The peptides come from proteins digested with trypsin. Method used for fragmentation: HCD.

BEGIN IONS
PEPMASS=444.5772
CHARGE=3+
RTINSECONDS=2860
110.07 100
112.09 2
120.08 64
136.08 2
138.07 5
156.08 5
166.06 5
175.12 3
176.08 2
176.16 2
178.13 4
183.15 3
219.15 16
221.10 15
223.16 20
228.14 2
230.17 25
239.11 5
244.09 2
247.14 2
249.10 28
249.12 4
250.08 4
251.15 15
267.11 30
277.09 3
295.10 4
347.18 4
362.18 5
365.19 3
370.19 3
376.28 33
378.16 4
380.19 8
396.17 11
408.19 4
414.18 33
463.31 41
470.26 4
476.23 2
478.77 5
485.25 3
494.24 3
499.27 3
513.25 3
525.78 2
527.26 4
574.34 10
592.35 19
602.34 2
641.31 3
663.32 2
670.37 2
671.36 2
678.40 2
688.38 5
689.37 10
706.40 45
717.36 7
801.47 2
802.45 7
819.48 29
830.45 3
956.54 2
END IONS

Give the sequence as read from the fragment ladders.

With m/z 444.5772 and charge 3+, the precursor has a neutral mass of 1330.710 Da.

y ions read from the C-terminal end; the starting point is water plus a proton (19.018):
y1 376.28: +357.26 = K(+229.16)
y2 463.31: +87.03 = S
y3 592.35: +129.04 = E
y4 706.40: +114.05 = N
y5 819.48: +113.08 = L/I
y6 956.54: +137.06 = H
The gap from the last y ion to the whole peptide (MH+) is 375.18, which corresponds to a gap (residues unknown)

b ions: N-terminus first, starting mass one proton (1.007):
b2 247.14: +246.13 = perhaps F + V (order unknown)
b4 513.25: +266.11 = perhaps E + H (order unknown)

Across the two ladders, b 247.14 to the complement of y 956.54: 129.04 = E

What the steps support is {246.13}EHLNESK[TMT6plex]; they leave the rest open. Any L could be I.

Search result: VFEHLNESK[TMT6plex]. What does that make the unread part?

246.13: VF, 246.137 by calculation
Its calculated mass is 1330.708 Da, and the precursor gives 1330.710.

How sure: confident
Ions assigned:
mz,ion
110.07,imm. H
120.08,imm. F
219.15,a2
223.16,y2-18^2
228.14,int LN
230.17,tag ion
239.11,int EH-28
244.09,int NE
247.14,b2
249.10,int EH-18
251.15,int HL
267.11,int EH
362.18,int EHL-18
365.19,int HLN
376.28,y1
380.19,int EHL
396.17,int FEH-18
414.18,int FEH
463.31,y2
470.26,y6-17^2
478.77,y6^2
485.25,a4
494.24,int EHLN
513.25,b4
527.26,int FEHL
574.34,y3-18
592.35,y3
688.38,y4-18
689.37,y4-17
706.40,y4
801.47,y5-18
802.45,y5-17
819.48,y5
956.54,y6